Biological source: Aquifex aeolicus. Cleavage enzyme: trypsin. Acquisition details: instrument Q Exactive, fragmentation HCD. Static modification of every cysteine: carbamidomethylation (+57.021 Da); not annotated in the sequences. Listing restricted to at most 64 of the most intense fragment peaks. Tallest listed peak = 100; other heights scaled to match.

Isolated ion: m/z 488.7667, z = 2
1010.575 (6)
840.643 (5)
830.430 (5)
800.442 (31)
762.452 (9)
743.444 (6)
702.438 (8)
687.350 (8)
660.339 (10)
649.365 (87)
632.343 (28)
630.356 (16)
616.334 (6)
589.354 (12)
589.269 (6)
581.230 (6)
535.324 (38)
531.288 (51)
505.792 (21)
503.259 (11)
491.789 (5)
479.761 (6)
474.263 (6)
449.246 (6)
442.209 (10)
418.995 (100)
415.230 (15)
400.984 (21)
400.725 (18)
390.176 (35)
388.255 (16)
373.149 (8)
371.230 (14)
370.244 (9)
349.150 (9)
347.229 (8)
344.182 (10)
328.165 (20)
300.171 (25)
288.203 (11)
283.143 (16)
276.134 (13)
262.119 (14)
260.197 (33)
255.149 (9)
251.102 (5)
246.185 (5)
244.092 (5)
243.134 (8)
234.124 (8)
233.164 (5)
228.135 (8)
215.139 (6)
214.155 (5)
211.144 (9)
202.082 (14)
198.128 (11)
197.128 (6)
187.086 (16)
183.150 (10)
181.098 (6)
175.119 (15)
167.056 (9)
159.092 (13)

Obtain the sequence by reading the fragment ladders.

For precursor m/z 488.7667 and charge 2+: neutral mass 975.519 Da.

For the y series, read from the C-terminus and start from water plus a proton (19.018):
y2 260.197: +241.179 = maybe K + L/I; order not shown
y3 388.255: +128.058 = Q
y4 535.324: +147.069 = F
y5 649.365: +114.041 = N
y6 762.452: +113.087 = L/I
From the last y ion to the intact peptide (MH+): 214.07 = W with the terminal +27.99

Series: b; read from: N-terminus; start: a proton (1.007):
b? 328.165: +327.158 = an unassigned stretch
b? 442.209: +114.044 = N

These steps get as far as (+27.99)-WLNFQ{241.179}, leaving the gaps open. L is written for L/I.

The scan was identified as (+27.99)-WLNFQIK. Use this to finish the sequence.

The gap of 241.179 is IK, calculated 241.179.
Calculated mass 975.518 Da; observed 975.519 Da.

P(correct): 0.90
Explained peaks:
W immonium: 159.092
a1: 187.086
y2: 260.197
a2: 300.171
b2: 328.165
y3-H2O: 370.244
y3-NH3: 371.230
y3: 388.255
int. NFQ: 390.176
b3: 442.209
p-H2O^2: 479.761
int. LNFQ: 503.259
y4: 535.324
y5-NH3: 632.343
y5: 649.365
y6: 762.452